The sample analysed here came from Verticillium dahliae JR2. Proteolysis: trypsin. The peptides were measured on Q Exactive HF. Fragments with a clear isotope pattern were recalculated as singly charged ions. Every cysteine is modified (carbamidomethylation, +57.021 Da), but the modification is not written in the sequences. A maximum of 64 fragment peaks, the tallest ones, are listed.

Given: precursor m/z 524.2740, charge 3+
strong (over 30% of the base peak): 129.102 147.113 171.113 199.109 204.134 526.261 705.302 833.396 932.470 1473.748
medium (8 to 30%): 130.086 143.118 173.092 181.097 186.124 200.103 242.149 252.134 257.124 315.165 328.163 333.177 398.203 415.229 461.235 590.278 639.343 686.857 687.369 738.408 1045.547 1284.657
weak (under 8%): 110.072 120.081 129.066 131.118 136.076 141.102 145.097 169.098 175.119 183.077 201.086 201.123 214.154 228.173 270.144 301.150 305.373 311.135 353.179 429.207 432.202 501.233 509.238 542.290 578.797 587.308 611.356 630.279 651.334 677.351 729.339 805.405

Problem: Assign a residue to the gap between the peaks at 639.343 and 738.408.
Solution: The gap comes to 99.065. The residue that fits is valine (V), residue mass 99.068.

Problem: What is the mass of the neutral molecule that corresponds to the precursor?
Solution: Evaluating 3 × (m/z − 1.00728) gives 1569.800 Da.

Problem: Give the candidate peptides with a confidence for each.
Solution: PTAQQIVKDEGAEGK, firm

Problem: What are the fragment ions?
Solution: 129.066 internal-GA, 129.102 y1-H2O, 130.086 y1-NH3, 145.097 internal-TA-CO, 147.113 y1, 171.113 a2, 173.092 internal-TA, 181.097 b2-H2O, 183.077 internal-AE-H2O, 186.124 y2-H2O, 199.109 b2, 200.103 internal-AQ, 201.086 internal-AE, 204.134 y2, 228.173 internal-VK, 242.149 a3, 252.134 b3-H2O, 257.124 internal-QQ, 270.144 b3, 301.150 internal-TAQ, 315.165 y3-H2O, 328.163 internal-AQQ, 333.177 y3, 398.203 b4, 429.207 internal-TAQQ, 461.235 y5, 509.238 b5-NH3, 526.261 b5, 578.797 y11-NH3²⁺, 587.308 y11²⁺, 590.278 y6, 639.343 b6, 651.334 y12²⁺, 686.857 y13²⁺, 705.302 y7, 738.408 b7, 833.396 y8, 932.470 y9, 1045.547 y10, 1284.657 y12-NH3, 1473.748 y14

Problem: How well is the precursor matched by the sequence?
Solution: With a calculated m/z of 524.2739, the error comes to +0.2 ppm.

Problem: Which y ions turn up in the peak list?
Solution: y1, y2, y3, y5, y6, y7, y8, y9, y10, y11, y12, y13 and y14.